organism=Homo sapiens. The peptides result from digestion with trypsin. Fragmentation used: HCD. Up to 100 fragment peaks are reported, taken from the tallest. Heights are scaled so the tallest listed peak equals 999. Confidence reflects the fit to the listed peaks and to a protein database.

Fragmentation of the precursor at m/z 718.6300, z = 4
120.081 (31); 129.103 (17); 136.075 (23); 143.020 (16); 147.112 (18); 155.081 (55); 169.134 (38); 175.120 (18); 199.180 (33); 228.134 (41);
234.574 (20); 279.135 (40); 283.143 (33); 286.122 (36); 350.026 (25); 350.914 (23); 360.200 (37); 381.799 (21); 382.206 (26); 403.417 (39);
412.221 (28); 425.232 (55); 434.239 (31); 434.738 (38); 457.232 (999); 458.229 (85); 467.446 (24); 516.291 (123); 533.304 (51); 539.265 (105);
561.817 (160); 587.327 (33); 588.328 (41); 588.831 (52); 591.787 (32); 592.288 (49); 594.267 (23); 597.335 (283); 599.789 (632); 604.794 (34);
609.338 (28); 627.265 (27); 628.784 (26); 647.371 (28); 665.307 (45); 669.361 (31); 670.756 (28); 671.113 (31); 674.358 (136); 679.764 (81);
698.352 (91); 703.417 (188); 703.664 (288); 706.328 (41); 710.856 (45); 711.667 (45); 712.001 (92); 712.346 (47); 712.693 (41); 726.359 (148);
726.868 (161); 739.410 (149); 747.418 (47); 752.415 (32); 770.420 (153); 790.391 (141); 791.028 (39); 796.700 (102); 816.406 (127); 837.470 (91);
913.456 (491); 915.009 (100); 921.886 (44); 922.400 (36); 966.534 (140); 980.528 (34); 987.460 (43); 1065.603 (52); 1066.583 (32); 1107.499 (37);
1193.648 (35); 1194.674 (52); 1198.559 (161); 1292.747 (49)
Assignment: KAVQGGGATPVVGAVQGPVPGMPPM[Oxidation]TQAPR (confidence 90%)
Mods: oxidation on M25
Formula: C124H207N37O37S2
Monoisotopic mass: 2870.4895 Da
Intensity explained: 59%
Backbone bonds with an ion: 14 of 29
Protein: U1 small nuclear ribonucleoprotein A (SNRPA, P09012)
Residues whose order the peaks leave open: K1-A8, P18-V19, P20-M22, P24-P29
Fragment annotation:
mz,ion
457.232,y8(2+)
599.789,y11(2+)
913.456,y8
597.335,b14(2+)
1198.559,y11
561.817,b13(2+)
770.420,b9
739.410,b17(2+)
726.359,y14(2+)
790.391,y15(2+)
966.534,b11
816.406,y7
837.470,b19(2+)
155.081,int. GP
425.232,b10-H2O(2+)
1065.603,b12
588.831,b14-NH3(2+)
533.304,b12(2+)
1292.747,b15
228.134,int. VQ
588.328,b14-H2O(2+)
286.122,int. PGM
1193.648,b14
283.143,int. QGP
752.415,b9-H2O
669.361,b8
434.239,b10(2+)
627.265,int. PGMPPM[Oxidation]
382.206,int. VQGP
175.120,y1